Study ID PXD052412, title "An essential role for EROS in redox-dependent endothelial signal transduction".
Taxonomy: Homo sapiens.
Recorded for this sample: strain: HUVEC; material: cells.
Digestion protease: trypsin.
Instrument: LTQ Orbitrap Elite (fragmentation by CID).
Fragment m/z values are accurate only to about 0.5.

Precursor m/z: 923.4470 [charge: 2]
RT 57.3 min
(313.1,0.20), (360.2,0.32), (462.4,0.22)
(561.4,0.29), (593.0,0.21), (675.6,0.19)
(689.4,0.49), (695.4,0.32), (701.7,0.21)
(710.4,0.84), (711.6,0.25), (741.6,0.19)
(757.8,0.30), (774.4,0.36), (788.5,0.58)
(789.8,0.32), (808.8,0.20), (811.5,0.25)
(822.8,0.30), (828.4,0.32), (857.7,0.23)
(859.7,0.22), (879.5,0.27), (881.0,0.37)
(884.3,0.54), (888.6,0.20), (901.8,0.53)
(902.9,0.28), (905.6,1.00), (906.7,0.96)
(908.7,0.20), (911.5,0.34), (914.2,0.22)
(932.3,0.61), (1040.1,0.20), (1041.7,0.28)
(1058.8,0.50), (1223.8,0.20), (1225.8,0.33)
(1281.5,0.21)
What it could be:
#1 NSQEEEEVIVTEVGQR (confidence 80%)
Observed mass: 1844.879 Da
Ion assignments: 788.5 [y7], 901.8 [y8], 1058.8 [b9], 689.4 [y6], 360.2 [y3], 828.4 [b7-H2O], 902.9 [y8 13C], 857.7 [y15-H2O(2+)], 313.1 [b3-NH3]